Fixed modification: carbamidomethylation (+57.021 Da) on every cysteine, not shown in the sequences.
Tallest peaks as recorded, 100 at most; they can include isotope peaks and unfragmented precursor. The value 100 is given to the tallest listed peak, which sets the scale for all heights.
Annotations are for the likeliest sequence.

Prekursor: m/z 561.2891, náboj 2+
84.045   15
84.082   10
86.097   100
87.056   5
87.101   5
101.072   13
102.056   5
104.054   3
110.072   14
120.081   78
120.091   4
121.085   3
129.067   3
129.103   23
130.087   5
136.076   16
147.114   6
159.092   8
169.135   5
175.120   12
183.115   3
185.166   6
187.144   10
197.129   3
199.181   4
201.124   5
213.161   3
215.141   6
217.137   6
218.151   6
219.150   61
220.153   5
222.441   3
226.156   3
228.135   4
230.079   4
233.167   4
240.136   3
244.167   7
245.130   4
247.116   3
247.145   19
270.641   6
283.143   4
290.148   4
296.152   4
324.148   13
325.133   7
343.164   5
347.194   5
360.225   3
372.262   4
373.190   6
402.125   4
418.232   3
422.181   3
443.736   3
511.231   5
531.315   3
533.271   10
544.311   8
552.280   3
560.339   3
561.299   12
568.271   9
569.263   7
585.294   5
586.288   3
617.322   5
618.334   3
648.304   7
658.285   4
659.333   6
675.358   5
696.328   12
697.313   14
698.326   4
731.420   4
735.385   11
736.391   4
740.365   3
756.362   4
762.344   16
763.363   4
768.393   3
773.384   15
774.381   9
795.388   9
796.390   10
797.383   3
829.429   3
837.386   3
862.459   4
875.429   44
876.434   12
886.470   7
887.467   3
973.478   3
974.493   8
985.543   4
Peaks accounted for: 147.114 y_1, 218.151 y_2, 347.194 y_3, 533.271 y_4, 648.304 y_5, 762.344 y_6, 875.429 y_7, 974.493 y_8, 247.145 b_2, 360.225 b_3, 129.103 y_1-18, 130.087 y_1-17, 201.124 y_2-17, 219.150 a_2, 552.280 p-18^2+, 185.166 int VL-28, 213.161 int VL, 228.135 int LN, 230.079 int ND, 343.164 int LND, 84.045 E-18 immonium, 84.082 K-17 immonium, 86.097 L/I immonium, 87.056 N immonium, 102.056 E immonium, 120.081 F immonium, 159.092 W immonium, 87.101 L/I immonium isotope, 121.085 F immonium isotope, 220.153 a_2 isotope, 876.434 y_7 isotope
Candidate: FVLNDWEAK, 99%
Modified residues: none
Elemental formula: C53H76N12O15
Monoisotopic mass: 1120.5553 Da
Mass error: +7.4 ppm
Cleavages seen: 8 of 8
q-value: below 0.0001
Species: Homo sapiens
Order not fixed by the main ion series: none

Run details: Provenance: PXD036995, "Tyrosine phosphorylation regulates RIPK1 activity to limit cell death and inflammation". organism=Homo sapiens. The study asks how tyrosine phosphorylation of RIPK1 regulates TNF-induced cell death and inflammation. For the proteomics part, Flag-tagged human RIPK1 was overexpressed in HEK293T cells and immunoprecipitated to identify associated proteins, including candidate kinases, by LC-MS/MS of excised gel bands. Sample details: strain: HEK293T; material: cells; genotype: overexpression of Flag-tagged human RIPK1; treatment: anti-Flag pull-down of Flag-RIPK1; extract: anti-Flag immunoprecipitate, in-gel tryptic digest. Peptides were produced with trypsin as the protease. Recorded with HCD fragmentation (instrument: Orbitrap Fusion).